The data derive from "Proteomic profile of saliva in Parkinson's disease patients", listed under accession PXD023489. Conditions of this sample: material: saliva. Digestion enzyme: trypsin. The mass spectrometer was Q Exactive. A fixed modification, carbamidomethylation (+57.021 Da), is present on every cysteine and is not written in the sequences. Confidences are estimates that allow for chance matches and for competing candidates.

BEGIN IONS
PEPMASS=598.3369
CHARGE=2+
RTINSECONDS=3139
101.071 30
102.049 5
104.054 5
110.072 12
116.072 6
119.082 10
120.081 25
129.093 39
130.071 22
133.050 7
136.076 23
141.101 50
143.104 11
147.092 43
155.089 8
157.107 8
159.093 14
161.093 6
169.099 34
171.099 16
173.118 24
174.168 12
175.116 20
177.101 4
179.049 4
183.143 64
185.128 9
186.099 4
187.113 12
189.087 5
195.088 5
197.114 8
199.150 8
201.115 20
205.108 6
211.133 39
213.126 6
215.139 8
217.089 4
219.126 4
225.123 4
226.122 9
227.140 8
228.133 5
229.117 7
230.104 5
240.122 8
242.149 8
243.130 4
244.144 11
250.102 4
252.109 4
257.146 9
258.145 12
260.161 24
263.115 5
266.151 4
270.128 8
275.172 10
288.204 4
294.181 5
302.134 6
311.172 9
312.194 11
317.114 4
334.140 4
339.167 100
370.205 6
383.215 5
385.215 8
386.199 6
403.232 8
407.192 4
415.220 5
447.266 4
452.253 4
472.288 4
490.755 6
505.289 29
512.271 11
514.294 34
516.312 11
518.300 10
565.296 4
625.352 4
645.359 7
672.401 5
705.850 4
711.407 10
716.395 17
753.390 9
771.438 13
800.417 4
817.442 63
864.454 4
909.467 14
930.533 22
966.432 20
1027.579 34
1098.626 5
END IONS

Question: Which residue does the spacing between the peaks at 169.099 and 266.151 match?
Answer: Spacing 97.052 -> proline (P), residue mass 97.053.

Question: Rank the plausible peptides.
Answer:
1) PAPLTAEIQQK (prob. 0.99)

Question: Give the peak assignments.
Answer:
m/z 101.071: immonium Q
m/z 141.101: a2
m/z 169.099: b2
m/z 258.145: y2-NH3
m/z 266.151: b3
m/z 275.172: y2
m/z 294.181: int(PLT-H2O)
m/z 302.134: int(TAE)
m/z 312.194: int(PLT)
m/z 386.199: y3-NH3
m/z 403.232: y3
m/z 415.220: int(LTAE)
m/z 505.289: y9-H2O++
m/z 512.271: int(PLTAE)
m/z 514.294: y9++
m/z 516.312: y4
m/z 645.359: y5
m/z 716.395: y6
m/z 800.417: y7-NH3
m/z 817.442: y7
m/z 930.533: y8
m/z 1027.579: y9
m/z 1098.626: y10

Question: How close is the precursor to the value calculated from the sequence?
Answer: We calculate m/z 598.3377, so the error is -1.3 ppm.

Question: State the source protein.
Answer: Dipeptidyl peptidase 1 (CTSC, P53634), residues 217 to 227.